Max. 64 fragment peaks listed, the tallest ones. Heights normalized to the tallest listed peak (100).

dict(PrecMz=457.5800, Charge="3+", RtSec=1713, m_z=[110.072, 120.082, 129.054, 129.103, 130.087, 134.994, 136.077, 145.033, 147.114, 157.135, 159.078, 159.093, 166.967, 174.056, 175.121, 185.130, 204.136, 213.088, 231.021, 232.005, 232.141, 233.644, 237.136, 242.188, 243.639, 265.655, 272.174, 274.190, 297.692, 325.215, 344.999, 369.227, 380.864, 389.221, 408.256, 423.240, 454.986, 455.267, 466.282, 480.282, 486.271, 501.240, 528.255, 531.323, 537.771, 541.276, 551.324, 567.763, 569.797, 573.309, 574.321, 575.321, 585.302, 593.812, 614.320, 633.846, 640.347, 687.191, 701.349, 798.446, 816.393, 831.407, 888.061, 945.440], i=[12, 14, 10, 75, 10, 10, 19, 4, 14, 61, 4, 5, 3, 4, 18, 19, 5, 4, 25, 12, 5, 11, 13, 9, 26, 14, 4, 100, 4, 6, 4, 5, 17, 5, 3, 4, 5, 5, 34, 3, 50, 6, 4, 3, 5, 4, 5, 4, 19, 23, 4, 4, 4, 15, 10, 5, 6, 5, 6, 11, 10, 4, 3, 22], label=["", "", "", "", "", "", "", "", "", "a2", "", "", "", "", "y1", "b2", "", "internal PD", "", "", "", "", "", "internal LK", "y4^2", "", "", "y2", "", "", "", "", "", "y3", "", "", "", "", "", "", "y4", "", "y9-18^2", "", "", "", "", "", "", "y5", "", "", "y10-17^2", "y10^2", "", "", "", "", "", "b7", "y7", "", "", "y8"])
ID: ALLKENESPDVR
Confidence: 90%
Alternative assignments: nothing close
Theoretical neutral mass: 1369.7201 Da; Precursor error: -1.4 ppm; Protein: THO complex subunit 1 (THOC1, Q96FV9); Position in protein: 553-564; Species: Homo sapiens

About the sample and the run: This sample is of Homo sapiens origin. Fragmentation by HCD.